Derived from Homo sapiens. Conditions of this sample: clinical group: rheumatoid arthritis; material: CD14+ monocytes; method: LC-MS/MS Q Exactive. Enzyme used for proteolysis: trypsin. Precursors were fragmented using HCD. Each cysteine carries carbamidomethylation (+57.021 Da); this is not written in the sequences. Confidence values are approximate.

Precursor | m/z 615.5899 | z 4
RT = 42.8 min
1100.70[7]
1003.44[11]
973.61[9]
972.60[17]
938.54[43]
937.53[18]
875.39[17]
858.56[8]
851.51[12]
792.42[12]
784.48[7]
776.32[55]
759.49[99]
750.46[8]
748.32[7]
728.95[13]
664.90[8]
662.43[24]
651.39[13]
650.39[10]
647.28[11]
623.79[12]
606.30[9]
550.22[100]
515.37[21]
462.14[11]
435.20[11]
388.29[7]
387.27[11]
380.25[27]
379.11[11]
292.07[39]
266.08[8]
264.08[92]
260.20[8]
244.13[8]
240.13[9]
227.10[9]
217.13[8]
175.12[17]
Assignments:
  175.12 y1 +R
  387.27 y3 +IV
  515.37 y4 +K
  662.43 y5 +F
  759.49 y6 +P
  380.25 y6^2
  858.56 y7 +V
  972.60 y8 +N
  1100.70 y9 +K
  664.90 y11^2 +DI
  728.95 y12^2 +K
  435.20 b3 +RYD
  550.22 b4 +D
  647.28 b5 +P
  776.32 b6 +E
  875.39 b7 +V
  1003.44 b8 +Q
  623.79 b10^2 +KD
  227.10 internal PE
  244.13 internal KD
Top candidate: RYDDPEVQKDIKNVPFKIVR
Reliability: confident, 99%
Modified residues: none
Precursor error: -1.1 ppm
Backbone bonds with an ion: 16 of 19
Protein match: Stress-70 protein, mitochondrial (HSPA9, P38646)
Residues: 127-146
Taxon: Homo sapiens
Precursor neutral mass: 2458.330 Da
Order not fixed by the main ion series: R1-D3, I18-V19